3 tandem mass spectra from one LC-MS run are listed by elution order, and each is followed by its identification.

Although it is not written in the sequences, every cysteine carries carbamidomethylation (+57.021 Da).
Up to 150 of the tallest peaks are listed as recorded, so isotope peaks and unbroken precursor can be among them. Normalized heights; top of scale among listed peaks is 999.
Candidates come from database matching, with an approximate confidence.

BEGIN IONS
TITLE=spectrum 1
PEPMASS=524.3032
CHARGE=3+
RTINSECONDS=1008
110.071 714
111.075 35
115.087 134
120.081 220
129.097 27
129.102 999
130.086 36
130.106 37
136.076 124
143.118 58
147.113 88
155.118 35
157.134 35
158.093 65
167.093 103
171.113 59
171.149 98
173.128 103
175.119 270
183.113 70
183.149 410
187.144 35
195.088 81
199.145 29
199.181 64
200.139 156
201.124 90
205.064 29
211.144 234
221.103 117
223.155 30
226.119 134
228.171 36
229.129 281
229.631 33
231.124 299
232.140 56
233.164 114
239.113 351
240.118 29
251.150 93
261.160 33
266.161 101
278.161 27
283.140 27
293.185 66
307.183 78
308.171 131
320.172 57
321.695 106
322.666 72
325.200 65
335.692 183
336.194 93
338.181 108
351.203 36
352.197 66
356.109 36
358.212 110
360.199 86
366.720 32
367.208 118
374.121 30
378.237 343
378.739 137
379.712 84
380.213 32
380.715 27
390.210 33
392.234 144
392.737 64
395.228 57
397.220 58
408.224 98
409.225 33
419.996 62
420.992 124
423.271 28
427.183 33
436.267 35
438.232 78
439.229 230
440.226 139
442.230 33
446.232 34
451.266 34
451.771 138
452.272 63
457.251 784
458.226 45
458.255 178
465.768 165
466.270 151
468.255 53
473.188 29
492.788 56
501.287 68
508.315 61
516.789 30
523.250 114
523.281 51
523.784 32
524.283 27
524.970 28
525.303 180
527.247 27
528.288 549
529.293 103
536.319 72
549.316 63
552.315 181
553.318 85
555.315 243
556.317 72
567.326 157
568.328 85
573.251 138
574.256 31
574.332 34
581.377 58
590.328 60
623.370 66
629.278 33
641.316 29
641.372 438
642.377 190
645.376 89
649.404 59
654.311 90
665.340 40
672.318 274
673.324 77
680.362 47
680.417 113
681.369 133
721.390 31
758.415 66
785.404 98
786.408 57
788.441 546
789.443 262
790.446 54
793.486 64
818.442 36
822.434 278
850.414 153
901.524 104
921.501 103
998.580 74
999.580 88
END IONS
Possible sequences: {"LGHKHPLFLAPQGR": "secure, 99%"}
What each peak is: 110.071 is Imm-H, 111.075 is Imm-H isotope, 120.081 is Imm-F, 143.118 is a2, 158.093 is y1-NH3, 171.113 is b2, 175.119 is y1, 229.129 is y4^2+, 229.631 is y4^2+ isotope, 232.140 is y2, 278.161 is b5-H2O^2+, 283.140 is int. PQG, 308.171 is b3, 335.692 is b6^2+, 336.194 is b6^2+ isotope, 358.212 is int. PLF, 360.199 is y3, 392.234 is b7^2+, 392.737 is b7^2+ isotope, 436.267 is b4, 440.226 is y4-NH3, 451.266 is y8^2+, 457.251 is y4, 458.255 is y4 isotope, 465.768 is b8^2+, 466.270 is b8^2+ isotope, 528.288 is y5, 529.293 is y5 isotope, 549.316 is b10-NH3^2+, 555.315 is b5-H2O, 556.317 is b5-H2O isotope, 641.372 is y6, 642.377 is y6 isotope, 788.441 is y7, 789.443 is y7 isotope, 790.446 is y7 2nd isotope, 901.524 is y8, 998.580 is y9, 999.580 is y9 isotope

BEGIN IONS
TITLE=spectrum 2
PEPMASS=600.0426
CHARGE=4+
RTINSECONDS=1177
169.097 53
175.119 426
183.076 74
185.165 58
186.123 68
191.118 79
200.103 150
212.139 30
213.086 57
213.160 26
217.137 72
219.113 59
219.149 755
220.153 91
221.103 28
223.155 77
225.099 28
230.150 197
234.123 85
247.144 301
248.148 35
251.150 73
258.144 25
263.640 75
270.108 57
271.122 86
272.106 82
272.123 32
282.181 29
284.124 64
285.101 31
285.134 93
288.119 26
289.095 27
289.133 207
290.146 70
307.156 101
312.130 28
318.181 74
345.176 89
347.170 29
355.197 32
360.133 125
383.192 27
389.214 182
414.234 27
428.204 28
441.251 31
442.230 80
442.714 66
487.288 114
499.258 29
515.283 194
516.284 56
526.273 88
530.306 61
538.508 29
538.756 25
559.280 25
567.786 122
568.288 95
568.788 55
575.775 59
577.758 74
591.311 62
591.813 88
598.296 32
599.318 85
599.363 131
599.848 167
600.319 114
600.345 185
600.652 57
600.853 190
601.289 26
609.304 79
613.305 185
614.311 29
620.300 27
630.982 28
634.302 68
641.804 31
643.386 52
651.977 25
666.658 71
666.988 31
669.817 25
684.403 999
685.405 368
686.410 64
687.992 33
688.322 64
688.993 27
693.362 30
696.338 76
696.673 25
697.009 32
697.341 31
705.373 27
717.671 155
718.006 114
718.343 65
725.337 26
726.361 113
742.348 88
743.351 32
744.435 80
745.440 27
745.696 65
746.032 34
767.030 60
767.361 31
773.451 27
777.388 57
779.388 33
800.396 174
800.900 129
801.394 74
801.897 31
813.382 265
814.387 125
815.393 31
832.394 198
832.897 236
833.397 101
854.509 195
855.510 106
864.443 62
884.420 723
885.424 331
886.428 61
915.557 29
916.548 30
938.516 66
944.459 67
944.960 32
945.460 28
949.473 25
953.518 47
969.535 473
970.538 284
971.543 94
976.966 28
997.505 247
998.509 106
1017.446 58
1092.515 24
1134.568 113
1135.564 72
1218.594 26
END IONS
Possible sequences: {"VFAQCKPDAVM[+15.9949]HLAAESHVDR": "secure, 99%"}
What each peak is: 175.119 is y1, 191.118 is int. FA-CO, 200.103 is int. AQ, 213.086 is int. PD, 219.113 is int. FA, 219.149 is a2, 220.153 is a2 isotope, 223.155 is int. HL-CO, 225.099 is int. SH, 247.144 is b2, 248.148 is b2 isotope, 251.150 is int. HL, 263.640 is y4^2+, 270.108 is int. AES-H2O, 272.123 is int. AAE, 284.124 is int. PDA, 285.101 is int. M[+15.9949]H, 288.119 is int. AES, 289.095 is int. QC, 289.133 is int. CK, 290.146 is y2, 307.156 is y5^2+, 318.181 is b3, 347.170 is int. FAQ, 360.133 is int. AQC, 383.192 is int. PDAV, 389.214 is y3, 442.714 is y8^2+, 499.258 is y9^2+, 526.273 is y4, 538.508 is y19^4+, 538.756 is y19^4+ isotope, 567.786 is y10^2+, 568.288 is y10^2+ isotope, 568.788 is y10^2+ 2nd isotope, 613.305 is y5, 614.311 is y5 isotope, 717.671 is y19^3+, 718.006 is y19^3+ isotope, 718.343 is y19^3+ 2nd isotope, 726.361 is y13^2+, 742.348 is y6, 743.351 is y6 isotope, 800.396 is y15-CH4SO^2+, 800.900 is y15-CH4SO^2+ isotope, 813.382 is y7, 814.387 is y7 isotope, 815.393 is y7 2nd isotope, 832.394 is y15^2+, 832.897 is y15^2+ isotope, 833.397 is y15^2+ 2nd isotope, 884.420 is y8, 885.424 is y8 isotope, 886.428 is y8 2nd isotope, 997.505 is y9, 998.509 is y9 isotope, 1134.568 is y10, 1135.564 is y10 isotope
Likely co-fragmented peptide: TKDGIPAIVER, charge 2, m/z 599.84; its peaks: 230.150 is b2, 345.176 is b3, 515.283 is b5, 684.403 is y6, 854.509 is y8, 969.535 is y9

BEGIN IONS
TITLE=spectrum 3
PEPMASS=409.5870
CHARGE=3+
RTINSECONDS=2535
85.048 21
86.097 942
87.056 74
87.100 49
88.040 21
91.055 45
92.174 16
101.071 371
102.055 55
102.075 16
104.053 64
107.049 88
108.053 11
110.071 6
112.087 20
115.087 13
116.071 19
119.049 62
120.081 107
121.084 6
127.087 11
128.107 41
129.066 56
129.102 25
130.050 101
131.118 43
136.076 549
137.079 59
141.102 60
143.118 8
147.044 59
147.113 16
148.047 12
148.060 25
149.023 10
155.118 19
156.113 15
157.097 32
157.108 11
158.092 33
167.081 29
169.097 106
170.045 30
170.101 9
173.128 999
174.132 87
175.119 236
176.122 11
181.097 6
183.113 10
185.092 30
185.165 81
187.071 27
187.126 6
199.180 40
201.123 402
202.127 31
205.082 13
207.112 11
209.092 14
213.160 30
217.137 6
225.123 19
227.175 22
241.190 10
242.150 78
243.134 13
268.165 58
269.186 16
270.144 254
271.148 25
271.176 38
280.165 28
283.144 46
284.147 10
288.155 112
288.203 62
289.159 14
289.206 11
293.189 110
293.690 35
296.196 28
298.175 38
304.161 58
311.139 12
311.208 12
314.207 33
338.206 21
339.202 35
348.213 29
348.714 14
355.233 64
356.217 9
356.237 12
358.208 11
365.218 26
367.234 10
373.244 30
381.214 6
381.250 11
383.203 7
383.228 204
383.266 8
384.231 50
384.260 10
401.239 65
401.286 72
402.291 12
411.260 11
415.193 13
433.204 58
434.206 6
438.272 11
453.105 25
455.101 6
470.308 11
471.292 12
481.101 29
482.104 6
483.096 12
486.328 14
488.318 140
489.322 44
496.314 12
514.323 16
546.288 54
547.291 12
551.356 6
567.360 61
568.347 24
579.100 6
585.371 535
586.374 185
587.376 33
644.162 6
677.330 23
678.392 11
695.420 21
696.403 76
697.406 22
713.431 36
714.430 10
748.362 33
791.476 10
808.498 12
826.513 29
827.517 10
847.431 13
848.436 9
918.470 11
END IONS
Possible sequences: {"SLSIIQPSLLR": "secure, 99%"}
What each peak is: 86.097 is Imm-L/I, 87.100 is Imm-L/I isotope, 101.071 is Imm-Q, 102.075 is Imm-Q isotope, 112.087 is Imm-R-NH3, 157.097 is int. PS-CO, 157.108 is y1-H2O, 158.092 is y1-NH3, 167.081 is int. PS-H2O, 173.128 is a2, 174.132 is a2 isotope, 175.119 is y1, 176.122 is y1 isotope, 183.113 is b2-H2O, 185.092 is int. PS, 199.180 is int. II-CO, 201.123 is b2, 202.127 is b2 isotope, 227.175 is int. II, 242.150 is int. IQ, 270.144 is b3-H2O, 271.148 is b3-H2O isotope, 271.176 is y2-NH3, 280.165 is int. PSL-H2O, 288.155 is b3, 288.203 is y2, 289.159 is b3 isotope, 289.206 is y2 isotope, 293.189 is y5^2+, 293.690 is y5^2+ isotope, 296.196 is int. LSI-H2O, 298.175 is int. PSL, 314.207 is int. LSI, 339.202 is int. IQP, 348.213 is y6-H2O^2+, 348.714 is y6-H2O^2+ isotope, 355.233 is int. IIQ, 356.237 is int. IIQ isotope, 373.244 is a4, 383.228 is b4-H2O, 384.231 is b4-H2O isotope, 384.260 is y3-NH3, 401.239 is b4, 401.286 is y3, 402.291 is y3 isotope, 411.260 is int. PSLL, 470.308 is y4-H2O, 471.292 is y4-NH3, 486.328 is a5, 488.318 is y4, 489.322 is y4 isotope, 496.314 is b5-H2O, 514.323 is b5, 567.360 is y5-H2O, 568.347 is y5-NH3, 585.371 is y5, 586.374 is y5 isotope, 587.376 is y5 2nd isotope, 695.420 is y6-H2O, 696.403 is y6-NH3, 697.406 is y6-NH3 isotope, 713.431 is y6, 714.430 is y6 isotope, 808.498 is y7-H2O, 826.513 is y7, 827.517 is y7 isotope
Likely co-fragmented peptide: VLPAVAMLEER, charge 3, m/z 409.90; its peaks: 213.160 is b2, 304.161 is y2, 381.250 is b4, 433.204 is y3, 546.288 is y4, 551.356 is b6, 677.330 is y5, 748.362 is y6, 847.431 is y7, 918.470 is y8

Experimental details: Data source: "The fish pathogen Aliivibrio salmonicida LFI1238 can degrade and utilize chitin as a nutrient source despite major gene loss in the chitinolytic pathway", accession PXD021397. The sample analysed here came from Aliivibrio salmonicida LFI1238. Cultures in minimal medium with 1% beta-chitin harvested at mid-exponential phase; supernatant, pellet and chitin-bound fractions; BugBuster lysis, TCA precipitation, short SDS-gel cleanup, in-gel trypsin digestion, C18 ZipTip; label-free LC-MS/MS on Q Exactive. Conditions of this sample: strain: LFI1238; medium: minimal medium with 1% beta-chitin as sole carbon source; time: mid-exponential phase. Proteins were digested with trypsin. Run on Q Exactive, fragmented with HCD.